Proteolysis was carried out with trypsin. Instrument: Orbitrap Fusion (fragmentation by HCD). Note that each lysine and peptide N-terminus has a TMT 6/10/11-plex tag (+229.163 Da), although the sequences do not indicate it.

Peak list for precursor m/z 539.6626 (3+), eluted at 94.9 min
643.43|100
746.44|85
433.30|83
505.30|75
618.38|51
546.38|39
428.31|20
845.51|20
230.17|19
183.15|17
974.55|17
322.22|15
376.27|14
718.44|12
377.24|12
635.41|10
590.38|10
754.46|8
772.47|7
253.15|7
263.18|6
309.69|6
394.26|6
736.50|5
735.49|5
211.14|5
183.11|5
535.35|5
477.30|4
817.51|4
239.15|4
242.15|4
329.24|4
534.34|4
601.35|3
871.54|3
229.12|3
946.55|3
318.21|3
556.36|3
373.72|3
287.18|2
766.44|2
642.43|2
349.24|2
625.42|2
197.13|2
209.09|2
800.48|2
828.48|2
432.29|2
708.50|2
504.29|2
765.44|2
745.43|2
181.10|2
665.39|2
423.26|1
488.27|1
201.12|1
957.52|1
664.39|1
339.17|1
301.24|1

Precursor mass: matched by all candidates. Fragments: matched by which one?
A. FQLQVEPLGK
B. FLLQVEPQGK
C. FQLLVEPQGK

FQLQVEPLGK (A).

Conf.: confident, 99%
Matched peaks: internal PL-CO (183.15), internal VE-CO (201.12), internal PL (211.14), internal VE (229.12), intact tag (230.17), internal QL (242.15), y_4^2 (322.22), a_1 (349.24), y_1 (376.27), b_1 (377.24), y_2 (433.30), a_2 (477.30), b_2-NH3 (488.27), b_2 (505.30), y_3 (546.38), a_3 (590.38), b_3-NH3 (601.35), b_3 (618.38), y_4-H2O (625.42), y_4 (643.43), a_4 (718.44), b_4 (746.44), y_5-H2O (754.46), y_5 (772.47), a_5 (817.51), b_5-NH3 (828.48), b_5 (845.51), y_6 (871.54), a_6 (946.55), b_6-NH3 (957.52), b_6 (974.55)